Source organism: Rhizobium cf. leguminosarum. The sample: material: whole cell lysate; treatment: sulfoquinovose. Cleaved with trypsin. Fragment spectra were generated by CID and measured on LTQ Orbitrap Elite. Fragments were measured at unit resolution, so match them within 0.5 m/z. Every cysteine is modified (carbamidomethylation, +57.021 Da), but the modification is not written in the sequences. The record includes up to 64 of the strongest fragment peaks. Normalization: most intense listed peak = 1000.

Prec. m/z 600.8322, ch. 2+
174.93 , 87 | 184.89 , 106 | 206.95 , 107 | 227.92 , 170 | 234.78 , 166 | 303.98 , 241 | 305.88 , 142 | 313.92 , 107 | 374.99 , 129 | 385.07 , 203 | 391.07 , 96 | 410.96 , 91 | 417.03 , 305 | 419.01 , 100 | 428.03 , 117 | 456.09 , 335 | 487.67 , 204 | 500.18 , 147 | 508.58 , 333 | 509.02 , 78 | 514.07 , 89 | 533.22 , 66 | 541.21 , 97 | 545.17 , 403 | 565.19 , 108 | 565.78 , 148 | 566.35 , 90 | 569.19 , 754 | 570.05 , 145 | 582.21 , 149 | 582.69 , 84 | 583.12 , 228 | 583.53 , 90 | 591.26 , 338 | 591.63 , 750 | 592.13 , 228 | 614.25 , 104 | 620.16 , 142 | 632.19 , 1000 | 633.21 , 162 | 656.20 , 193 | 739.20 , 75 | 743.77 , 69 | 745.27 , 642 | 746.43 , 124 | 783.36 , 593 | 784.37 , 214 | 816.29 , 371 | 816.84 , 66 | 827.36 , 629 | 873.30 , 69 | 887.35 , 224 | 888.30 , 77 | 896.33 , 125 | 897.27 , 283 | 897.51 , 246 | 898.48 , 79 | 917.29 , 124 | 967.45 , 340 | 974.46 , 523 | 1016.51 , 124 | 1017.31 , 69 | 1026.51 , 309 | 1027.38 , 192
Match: ALEAALSQIER (firm, 99%)
Mods: none | Calculated mass: 1199.6510 Da | Explained intensity: 54% | Backbone bonds with an ion: 10 of 10 | Precursor neutral mass: 1199.650 Da | Order not fixed by the main ion series: none
Matched peaks: 632.19 y5, 569.19 b6, 591.63 parent-H2O^2, 745.27 y6, 545.17 y4, 816.29 y7, 456.09 b5, 508.58 y9^2, 1026.51 b10, 417.03 y3, 897.27 b9, 303.98 y2, 887.35 y8, 385.07 b4, 656.20 b7, 1027.38 b10+i, 633.21 y5+i, 570.05 b6+i, 746.43 y6+i, 1016.51 y9, 565.19 y10^2, 313.92 b3, 184.89 b2, 541.21 a6, 174.93 y1, 888.30 y8+i